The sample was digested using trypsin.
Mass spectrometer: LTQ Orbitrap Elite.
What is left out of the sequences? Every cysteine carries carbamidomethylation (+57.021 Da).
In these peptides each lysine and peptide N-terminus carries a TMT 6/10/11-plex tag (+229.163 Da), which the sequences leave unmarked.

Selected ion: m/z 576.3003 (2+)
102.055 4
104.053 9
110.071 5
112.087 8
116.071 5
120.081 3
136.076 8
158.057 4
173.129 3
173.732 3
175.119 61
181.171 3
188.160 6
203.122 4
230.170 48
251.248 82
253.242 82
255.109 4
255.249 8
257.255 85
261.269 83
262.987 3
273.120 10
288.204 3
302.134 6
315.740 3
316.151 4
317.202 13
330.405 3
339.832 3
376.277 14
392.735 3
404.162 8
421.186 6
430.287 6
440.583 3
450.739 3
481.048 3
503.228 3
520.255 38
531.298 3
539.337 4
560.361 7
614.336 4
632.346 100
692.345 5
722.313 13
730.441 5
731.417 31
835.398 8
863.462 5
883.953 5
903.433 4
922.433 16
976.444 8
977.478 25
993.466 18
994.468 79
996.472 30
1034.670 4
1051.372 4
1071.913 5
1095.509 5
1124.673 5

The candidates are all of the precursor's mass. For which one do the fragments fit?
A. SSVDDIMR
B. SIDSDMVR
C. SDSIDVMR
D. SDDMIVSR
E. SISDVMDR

Chosen: E (SISDVMDR). The b and y ion matches total 4 for A, 8 for B, 6 for C, 4 for D and 10 for E.

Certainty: 95%
Peak labels: 175.12 [y1] | 421.19 [y3] | 520.26 [y4] | 722.31 [y6] | 835.40 [y7] | 317.20 [b1] | 430.29 [b2] | 632.35 [b4] | 731.42 [b5] | 977.48 [b7] | 273.12 [y2-NH3] | 404.16 [y3-NH3] | 503.23 [y4-NH3] | 614.34 [b4-H2O] | 302.13 [internal-SDV] | 316.15 [internal-ISD] | 104.05 [imm(M)] | 112.09 [imm(R-NH3)] | 230.17 [whole tag]